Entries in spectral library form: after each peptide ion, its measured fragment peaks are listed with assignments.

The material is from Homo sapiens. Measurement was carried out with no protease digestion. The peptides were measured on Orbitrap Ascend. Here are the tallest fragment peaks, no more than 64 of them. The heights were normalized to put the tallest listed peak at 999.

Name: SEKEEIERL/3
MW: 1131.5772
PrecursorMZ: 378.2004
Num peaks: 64
110.071 350
115.087 124
120.081 829
126.055 122
129.102 744
130.065 89
132.102 285 y1
136.076 783
150.059 119
159.092 107
166.087 136
171.077 134
184.133 202
187.145 86
189.087 247 a2
195.113 136
197.129 263
201.124 98
217.082 108 b2
223.108 349
237.112 131
240.135 301
243.134 306
247.075 98
262.600 444
276.597 128
277.184 113
286.152 203
288.203 208 y2
289.093 108
298.118 233
304.161 343
318.228 190
324.130 89
334.138 168
341.076 134
361.163 135
384.249 88
384.751 106
399.236 245 y3-H2O
417.246 999 y3
453.154 436
456.212 105 b4-H2O
458.760 187 y7^2+
474.221 212 b4
523.278 92 y8^2+
525.196 485
530.330 378 y4
603.261 274 b5
614.378 205
625.224 100
641.366 97 y5-H2O
642.372 282
659.372 187 y5
667.447 88
752.403 497
770.415 399
771.418 525
788.414 521 y6
825.480 199
842.490 476
870.492 199
880.570 189
1027.543 268 y8-H2O
ID confidence: 99%

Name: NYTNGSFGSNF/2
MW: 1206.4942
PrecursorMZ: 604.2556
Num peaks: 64
120.081 310 immonium F
129.102 31
132.102 16
133.086 44
136.076 109 immonium Y
155.070 28
166.086 87 y1
177.112 14
183.149 19
199.096 14
202.082 20
205.098 19
233.093 17
233.150 20
235.107 14
239.150 18
241.094 14 int. NGS-H2O
242.077 17
246.076 21
250.119 140 a2
259.104 15 int. NGS
261.133 14
263.103 32 y2-NH3
267.134 13
278.114 53 b2
280.130 40 y2
304.129 25
349.186 13
350.135 15 y3-NH3
361.151 26 b3-H2O
363.155 29
379.161 26 b3
388.161 13
389.146 16
406.172 20 y4-H2O
407.156 21 y4-NH3
515.188 15
521.167 26
533.198 17 b5-NH3
550.226 25 b5
571.253 14 y5
587.329 90
599.389 13
602.223 16
619.249 30 b6-H2O
620.236 19 b6-NH3
637.258 22 b6
673.283 13
749.292 16
766.315 24 b7-H2O
767.306 22 b7-NH3
810.398 23
875.331 14
892.357 15
910.368 20 b9-H2O
912.399 13
1007.389 14
1025.389 23 b10-NH3
1043.410 27
1059.570 72
1108.635 23
1125.598 56
1189.621 42
1206.641 999
ID confidence: 99%